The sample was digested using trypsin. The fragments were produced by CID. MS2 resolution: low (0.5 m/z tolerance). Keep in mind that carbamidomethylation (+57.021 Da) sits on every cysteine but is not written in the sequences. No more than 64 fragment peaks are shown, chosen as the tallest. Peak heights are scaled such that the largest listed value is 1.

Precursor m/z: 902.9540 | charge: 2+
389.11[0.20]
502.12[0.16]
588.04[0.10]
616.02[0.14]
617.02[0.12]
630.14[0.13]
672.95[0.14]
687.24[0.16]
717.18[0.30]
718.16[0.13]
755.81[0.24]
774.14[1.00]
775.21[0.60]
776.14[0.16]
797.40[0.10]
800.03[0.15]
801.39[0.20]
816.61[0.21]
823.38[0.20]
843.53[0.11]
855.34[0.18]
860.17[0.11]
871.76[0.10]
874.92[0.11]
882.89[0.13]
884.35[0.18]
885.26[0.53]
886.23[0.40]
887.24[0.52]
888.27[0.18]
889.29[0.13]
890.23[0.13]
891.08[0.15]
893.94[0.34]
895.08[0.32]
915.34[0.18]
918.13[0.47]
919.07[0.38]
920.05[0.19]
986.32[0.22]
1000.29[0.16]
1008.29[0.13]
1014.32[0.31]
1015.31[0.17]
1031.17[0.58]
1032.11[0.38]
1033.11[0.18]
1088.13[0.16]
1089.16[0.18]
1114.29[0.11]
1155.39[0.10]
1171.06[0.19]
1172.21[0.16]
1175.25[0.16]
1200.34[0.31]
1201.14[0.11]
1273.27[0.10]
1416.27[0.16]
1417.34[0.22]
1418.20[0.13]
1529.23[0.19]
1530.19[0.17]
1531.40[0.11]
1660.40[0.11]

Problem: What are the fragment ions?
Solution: y(3) 389.11, y(4) 502.12, y(5) 630.14, y(6) 717.18, y(7) 774.14, y(8) 887.24, y(9) 1000.29, y(10) 1114.29, y(13)²⁺ 687.24, b(8) 918.13, b(9) 1031.17, b(10) 1088.13, b(11) 1175.25, b(13) 1416.27, b(5)-H2O 616.02, b(6)-H2O 672.95, prec-H2O²⁺ 893.94, y(6) iso1 718.16, y(7) iso1 775.21, y(8) iso1 888.27, b(9) iso1 1032.11

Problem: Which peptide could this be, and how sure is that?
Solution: [Acetyl]-MEETTGNLLGSQLLEK
Probability: 99%

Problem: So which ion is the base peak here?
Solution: The peak at m/z 774.14 is y(7): the last 7 residues (GSQLLEK), charge 1+.

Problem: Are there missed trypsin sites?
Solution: None present.